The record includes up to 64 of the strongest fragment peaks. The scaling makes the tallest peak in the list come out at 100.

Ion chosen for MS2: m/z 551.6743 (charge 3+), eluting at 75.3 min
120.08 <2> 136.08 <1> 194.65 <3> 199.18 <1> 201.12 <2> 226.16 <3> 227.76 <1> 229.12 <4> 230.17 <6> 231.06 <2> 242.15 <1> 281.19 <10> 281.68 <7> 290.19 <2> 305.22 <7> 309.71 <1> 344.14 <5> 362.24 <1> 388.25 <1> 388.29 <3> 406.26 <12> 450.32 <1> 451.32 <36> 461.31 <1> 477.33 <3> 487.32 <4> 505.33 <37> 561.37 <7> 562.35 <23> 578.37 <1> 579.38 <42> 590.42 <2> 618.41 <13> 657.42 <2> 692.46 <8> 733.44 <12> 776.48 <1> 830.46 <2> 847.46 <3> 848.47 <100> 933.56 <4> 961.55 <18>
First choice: (tmtpro)-TVIDDLIQK(tmtpro)
Match confidence: very strong
Mods: a TMTpro tag on the N-terminus and a TMTpro tag on K9 | Monoisotopic mass: 1652.0006 Da | Share of listed intensity explained: 89% | Bond coverage: 8 of 8
Ion assignments: 451.32 (y1), 226.16 (y1^2), 579.38 (y2), 290.19 (y2^2), 692.46 (y3), 406.26 (b1), 505.33 (b2), 618.41 (b3), 733.44 (b4), 848.47 (b5), 961.55 (b6), 561.37 (y2-H2O), 562.35 (y2-NH3), 281.68 (y2-NH3^2), 487.32 (b2-H2O), 830.46 (b5-H2O), 477.33 (a2), 590.42 (a3), 933.56 (a6), 201.12 (int. ID-CO), 229.12 (int. ID), 231.06 (int. DD), 242.15 (int. IQ), 344.14 (int. IDD), 305.22 (intact tag)

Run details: The sample under study is from Homo sapiens. Sample conditions: material: cells. Proteins were digested with trypsin. The fragmentation method was HCD.